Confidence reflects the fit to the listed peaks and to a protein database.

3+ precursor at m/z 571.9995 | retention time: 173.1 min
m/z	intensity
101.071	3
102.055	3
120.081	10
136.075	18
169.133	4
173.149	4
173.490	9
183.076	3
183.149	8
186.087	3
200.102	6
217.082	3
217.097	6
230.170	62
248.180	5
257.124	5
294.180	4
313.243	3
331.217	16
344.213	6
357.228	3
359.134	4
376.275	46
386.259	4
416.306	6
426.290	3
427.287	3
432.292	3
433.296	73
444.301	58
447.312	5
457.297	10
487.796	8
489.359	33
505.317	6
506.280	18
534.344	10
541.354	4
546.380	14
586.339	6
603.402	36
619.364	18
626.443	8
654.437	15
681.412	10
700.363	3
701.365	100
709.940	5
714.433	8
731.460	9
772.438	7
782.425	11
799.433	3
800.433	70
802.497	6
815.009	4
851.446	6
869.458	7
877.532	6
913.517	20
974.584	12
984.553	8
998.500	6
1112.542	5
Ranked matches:
1. [TMT6plex]-FEIYSENILK[TMT6plex]: 99%
Modifications: a TMT 6/10/11-plex tag on the N-terminus and a TMT 6/10/11-plex tag on K10
Calculated monoisotopic mass: 1712.9755 Da
Precursor error: +0.7 ppm
Share of listed intensity explained: 27%
Cleavages seen: 8 of 9
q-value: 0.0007
Precursor neutral mass: 1712.977 Da
Assignments: E immonium at 102.055, F immonium at 120.081, Y immonium at 136.075, whole tag at 230.170, y1 at 376.275, y2 at 489.359, b2 at 506.280, b3 at 619.364, b4 at 782.425, b5-H2O at 851.446, b5 at 869.458, b6 at 998.500, b7 at 1112.542
Probable co-eluting peptide: [TMT6plex]-NIEDVIAQGIGK[TMT6plex] (3+), giving y2 at 433.296, b2 at 457.297, y3 at 546.380, b3 at 586.339, y4 at 603.402, b4 at 701.365, y5 at 731.460, b5 at 800.433, y6 at 802.497, b6 at 913.517, b7 at 984.553

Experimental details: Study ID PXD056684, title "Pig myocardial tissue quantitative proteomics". Biological source: Sus scrofa domesticus. The sample: strain: Large White; material: myocardial tissue. The peptides come from proteins digested with trypsin. Instrument used: Orbitrap Fusion. Fragmentation used: HCD.